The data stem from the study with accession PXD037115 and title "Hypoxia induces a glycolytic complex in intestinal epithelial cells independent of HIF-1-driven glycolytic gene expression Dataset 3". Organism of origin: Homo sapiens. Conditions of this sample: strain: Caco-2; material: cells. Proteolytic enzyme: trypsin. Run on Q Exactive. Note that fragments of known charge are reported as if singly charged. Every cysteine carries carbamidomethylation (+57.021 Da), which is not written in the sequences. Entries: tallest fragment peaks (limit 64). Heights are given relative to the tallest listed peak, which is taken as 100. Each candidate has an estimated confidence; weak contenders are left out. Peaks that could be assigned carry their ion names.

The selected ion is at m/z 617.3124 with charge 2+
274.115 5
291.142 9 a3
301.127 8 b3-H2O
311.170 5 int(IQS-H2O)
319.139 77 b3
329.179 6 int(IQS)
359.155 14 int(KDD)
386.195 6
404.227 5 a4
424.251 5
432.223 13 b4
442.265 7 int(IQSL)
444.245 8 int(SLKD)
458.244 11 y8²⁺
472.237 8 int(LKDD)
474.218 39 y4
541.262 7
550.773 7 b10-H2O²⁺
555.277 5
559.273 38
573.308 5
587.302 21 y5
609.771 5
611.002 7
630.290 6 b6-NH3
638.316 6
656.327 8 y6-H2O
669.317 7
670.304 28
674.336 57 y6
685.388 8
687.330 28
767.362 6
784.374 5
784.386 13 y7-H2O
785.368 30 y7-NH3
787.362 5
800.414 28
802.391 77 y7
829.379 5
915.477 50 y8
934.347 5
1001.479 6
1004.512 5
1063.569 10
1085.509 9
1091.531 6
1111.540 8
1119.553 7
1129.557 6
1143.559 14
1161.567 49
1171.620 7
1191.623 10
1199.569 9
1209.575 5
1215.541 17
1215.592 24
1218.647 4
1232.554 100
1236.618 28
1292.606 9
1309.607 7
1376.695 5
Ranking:
1) NGFIQSLKDDP (99%)
Monoisotopic mass: 1232.6037 Da; Precursor error: +5.3 ppm; Intensity explained: 46%; Bonds covered: 5 of 10; Source protein: Immunoglobulin G-binding protein A (spa, P38507); Taxon: Staphylococcus aureus